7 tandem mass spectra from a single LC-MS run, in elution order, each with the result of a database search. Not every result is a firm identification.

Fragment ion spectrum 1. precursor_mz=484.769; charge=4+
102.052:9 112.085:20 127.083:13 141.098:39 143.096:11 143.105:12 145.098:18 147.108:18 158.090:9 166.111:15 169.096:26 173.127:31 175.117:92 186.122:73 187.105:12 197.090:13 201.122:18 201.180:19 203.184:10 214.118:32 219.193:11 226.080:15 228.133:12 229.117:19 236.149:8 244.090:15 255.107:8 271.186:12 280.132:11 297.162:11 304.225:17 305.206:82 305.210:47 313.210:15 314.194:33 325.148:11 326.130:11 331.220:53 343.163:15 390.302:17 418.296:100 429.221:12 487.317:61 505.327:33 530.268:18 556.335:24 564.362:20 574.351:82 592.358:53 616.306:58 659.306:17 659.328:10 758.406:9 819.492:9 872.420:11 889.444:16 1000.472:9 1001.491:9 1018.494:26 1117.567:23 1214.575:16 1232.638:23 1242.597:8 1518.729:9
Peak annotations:
175.12	y1
331.22	y2
166.11	y2++
889.44	y7
1018.49	y8
1117.57	y9
616.31	y10++
1518.73	y13
418.30	b1
505.33	b2
592.36	b3
819.49	b5
158.09	y1-NH3
313.21	y2-H2O
314.19	y2-NH3
429.22	y3-NH3
530.27	y4-NH3
659.31	y5-NH3
872.42	y7-NH3
1000.47	y8-H2O
1214.58	y10-NH3
487.32	b2-H2O
574.35	b3-H2O
390.30	a1
564.36	a3
173.13	int SI-CO
186.12	int NV-CO
201.12	int SI
214.12	int NV
226.08	int EN-H2O
228.13	int IN
229.12	int VE
244.09	int EN
325.15	int NVE-H2O
343.16	int NVE
112.09	imm(R-NH3)
305.21	whole tag
Sequence: (itraq8)-LSSINVENVETN(deam)RR [medium]

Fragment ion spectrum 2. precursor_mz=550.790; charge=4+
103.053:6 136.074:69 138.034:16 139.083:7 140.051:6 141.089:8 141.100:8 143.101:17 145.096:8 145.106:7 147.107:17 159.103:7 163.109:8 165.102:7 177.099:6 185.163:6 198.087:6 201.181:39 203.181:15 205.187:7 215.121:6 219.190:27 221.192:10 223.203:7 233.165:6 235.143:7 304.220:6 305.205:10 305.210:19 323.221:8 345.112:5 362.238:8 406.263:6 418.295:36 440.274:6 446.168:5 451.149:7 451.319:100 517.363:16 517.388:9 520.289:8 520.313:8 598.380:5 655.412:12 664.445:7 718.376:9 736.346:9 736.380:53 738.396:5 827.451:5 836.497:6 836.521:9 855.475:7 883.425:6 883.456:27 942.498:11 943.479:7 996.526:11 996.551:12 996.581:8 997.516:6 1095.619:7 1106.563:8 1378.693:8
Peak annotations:
451.32	y1
598.38	y2
655.41	y3
827.45	y5
942.50	y6
406.26	b1
520.31	b2
736.38	b4
883.46	b5
996.53	b6
1095.62	b7
718.38	b4-H2O
451.15	int YN(deam)GD
136.07	imm(Y)
Sequence: (itraq8)-TNTDFLVYN(deam)GDGFK(itraq8) [low]; or (itraq8)-TNTDFLVYNGDGFK(itraq8) selected as M+1 [very low]
A deamidated peptide is hard to tell from a heavier isotope of the unmodified one.

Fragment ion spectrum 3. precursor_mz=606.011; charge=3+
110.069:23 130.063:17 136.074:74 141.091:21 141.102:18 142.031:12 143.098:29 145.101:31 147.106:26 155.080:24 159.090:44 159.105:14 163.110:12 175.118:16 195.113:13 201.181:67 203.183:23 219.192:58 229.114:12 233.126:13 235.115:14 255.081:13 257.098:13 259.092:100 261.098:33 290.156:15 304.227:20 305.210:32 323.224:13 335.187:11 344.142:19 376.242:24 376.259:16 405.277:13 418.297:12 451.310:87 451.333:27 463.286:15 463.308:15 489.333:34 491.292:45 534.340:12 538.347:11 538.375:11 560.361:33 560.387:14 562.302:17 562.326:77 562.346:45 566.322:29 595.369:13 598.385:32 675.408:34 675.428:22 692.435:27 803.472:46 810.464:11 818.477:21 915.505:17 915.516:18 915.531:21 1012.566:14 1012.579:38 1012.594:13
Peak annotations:
451.31	y1
598.39	y2
818.48	y4
915.53	y5
1012.58	y6
491.29	b1
562.33	b2
675.41	b3
803.47	b4
562.30	y7-NH3++
534.34	a2
136.07	imm(Y)
159.09	imm(W)
305.21	whole tag
Sequence: (itraq8)-WALQPPGYFK(itraq8) selected as M+1 [high]
Theoretical neutral mass: 1814.0340 Da
Matched intensity: 34%
Cleavages seen: 8 of 9
Residues the ladder does not order: G7-Y8

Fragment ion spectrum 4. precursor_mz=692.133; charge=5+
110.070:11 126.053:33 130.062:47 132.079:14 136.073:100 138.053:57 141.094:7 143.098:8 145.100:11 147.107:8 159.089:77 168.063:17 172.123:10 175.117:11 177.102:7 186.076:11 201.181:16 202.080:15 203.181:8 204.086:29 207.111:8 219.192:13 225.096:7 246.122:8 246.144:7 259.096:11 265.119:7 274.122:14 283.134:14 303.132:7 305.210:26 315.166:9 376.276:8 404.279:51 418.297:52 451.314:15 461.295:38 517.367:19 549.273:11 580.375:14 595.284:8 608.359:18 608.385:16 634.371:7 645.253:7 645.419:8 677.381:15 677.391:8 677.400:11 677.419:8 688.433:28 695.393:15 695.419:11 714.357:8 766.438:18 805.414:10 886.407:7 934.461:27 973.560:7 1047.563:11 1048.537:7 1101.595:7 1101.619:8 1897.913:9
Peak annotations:
283.13	y2
404.28	b1
461.30	b2
608.36	b3
695.39	b4
766.44	b5
1897.91	b15
265.12	y2-H2O
677.39	b4-H2O
580.38	a3
315.17	int SNL
110.07	imm(H)
136.07	imm(Y)
159.09	imm(W)
305.21	whole tag
Sequence: (itraq8)-VGFSASSGQQYQSHELQSWSFTSNLLYT [fairly high]
Theoretical neutral mass: 3455.6577 Da
Matched intensity: 37%
Cleavages seen: 7 of 27
Protein match: Legume lectin domain-containing protein (Ahy_A09g041438, A0A445BCR7)
Residues the ladder does not order: S6-E15, L16-L26, Y27-T28

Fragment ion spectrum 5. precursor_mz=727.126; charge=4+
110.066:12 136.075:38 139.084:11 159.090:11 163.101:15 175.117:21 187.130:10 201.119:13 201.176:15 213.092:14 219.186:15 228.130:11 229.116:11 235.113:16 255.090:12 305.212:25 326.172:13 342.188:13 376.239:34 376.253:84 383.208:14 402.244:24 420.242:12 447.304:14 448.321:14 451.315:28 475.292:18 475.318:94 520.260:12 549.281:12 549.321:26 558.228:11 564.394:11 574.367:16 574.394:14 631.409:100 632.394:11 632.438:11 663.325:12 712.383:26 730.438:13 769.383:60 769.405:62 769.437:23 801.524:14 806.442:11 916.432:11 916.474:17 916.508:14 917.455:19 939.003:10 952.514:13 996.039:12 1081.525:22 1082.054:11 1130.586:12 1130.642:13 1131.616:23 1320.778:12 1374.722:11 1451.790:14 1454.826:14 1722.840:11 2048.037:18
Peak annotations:
175.12	y1
402.24	y3
549.32	y4
712.38	y5
769.41	y6
916.47	y7
1130.59	y9
1722.84	y14
2048.04	y17
1081.53	y19++
376.25	b1
475.32	b2
574.39	b3
631.41	b4
801.52	b6
1320.78	b11
939.00	b16++
326.17	int PLD
136.08	imm(Y)
Sequence: (itraq8)-AVVGIGGPLDHPDQN(deam)TLFGYFNIR [low]; or (itraq8)-AVVGIGGPLDHPDQ(deam)NTLFGYFNIR [very low]
The peaks do not settle the modification site.
Protein match: Uncharacterized protein (Ahy_B05g074259, A0A444YYC7)

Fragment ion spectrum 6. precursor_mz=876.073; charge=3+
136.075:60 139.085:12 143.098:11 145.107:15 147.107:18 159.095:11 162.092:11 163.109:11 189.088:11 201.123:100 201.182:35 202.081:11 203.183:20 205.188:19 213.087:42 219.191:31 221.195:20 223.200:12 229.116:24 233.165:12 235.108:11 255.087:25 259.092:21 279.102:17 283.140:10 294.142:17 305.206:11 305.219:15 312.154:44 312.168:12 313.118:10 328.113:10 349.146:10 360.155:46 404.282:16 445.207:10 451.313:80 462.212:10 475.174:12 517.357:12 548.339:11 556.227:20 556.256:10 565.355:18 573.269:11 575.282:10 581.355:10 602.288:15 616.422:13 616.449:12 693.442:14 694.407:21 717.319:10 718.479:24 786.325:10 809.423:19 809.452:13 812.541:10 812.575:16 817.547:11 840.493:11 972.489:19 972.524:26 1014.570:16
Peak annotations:
451.31	y1
565.36	y2
809.42	y4
972.49	y5
229.12	b2
312.15	b3-H2O
786.33	b7-H2O
201.12	a2
328.11	int DPD
349.15	int SNF
475.17	int DPDF
136.08	imm(Y)
Sequence: DITDPDFLESNFLFYDENK(itraq8) [fairly high]
Theoretical neutral mass: 2625.2429 Da
Matched intensity: 33%
Cleavages seen: 5 of 18
Residues the ladder does not order: D1-I2, T3-F14, D16-E17

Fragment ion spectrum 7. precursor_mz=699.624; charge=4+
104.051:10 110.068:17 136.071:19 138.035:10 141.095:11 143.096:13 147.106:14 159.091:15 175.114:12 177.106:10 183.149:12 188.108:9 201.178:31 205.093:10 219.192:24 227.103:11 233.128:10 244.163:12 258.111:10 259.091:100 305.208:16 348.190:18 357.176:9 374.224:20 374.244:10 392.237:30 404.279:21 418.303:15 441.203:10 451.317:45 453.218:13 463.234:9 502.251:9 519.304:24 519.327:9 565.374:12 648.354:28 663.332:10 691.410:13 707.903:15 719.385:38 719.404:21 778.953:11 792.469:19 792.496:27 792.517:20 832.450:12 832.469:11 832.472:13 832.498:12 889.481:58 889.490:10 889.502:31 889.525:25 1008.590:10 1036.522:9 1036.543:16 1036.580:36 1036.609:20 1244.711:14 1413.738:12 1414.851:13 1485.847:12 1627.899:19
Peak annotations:
451.32	y1
792.50	y4
1244.71	y8
707.90	y10++
1485.85	y11
778.95	y12++
1627.90	y13
404.28	b1
519.30	b2
648.35	b3
719.39	b4
832.47	b5
889.49	b6
1036.58	b7
104.05	imm(M)
Sequence: (itraq8)-VDEALGFMAAAGLTVDHPIMK(itraq8) selected as M+1 [high]
Theoretical neutral mass: 2793.5019 Da
Matched intensity: 28%
Cleavages seen: 14 of 20
Residues the ladder does not order: G12-L13, T14-H17, P18-M20

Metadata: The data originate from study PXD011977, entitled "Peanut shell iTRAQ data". The material is from Arachis hypogaea. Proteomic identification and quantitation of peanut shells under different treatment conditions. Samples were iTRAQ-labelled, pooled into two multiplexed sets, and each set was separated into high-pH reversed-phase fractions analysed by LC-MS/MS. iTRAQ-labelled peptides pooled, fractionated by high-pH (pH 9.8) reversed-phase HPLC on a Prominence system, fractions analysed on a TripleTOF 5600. Experimental condition: run type: fraction series; material: shell; extract: high-pH reversed-phase peptide fraction; itraq channels: mixed treatment conditions. Proteins were proteolysed with trypsin. Mass spectrometer: TripleTOF 5600.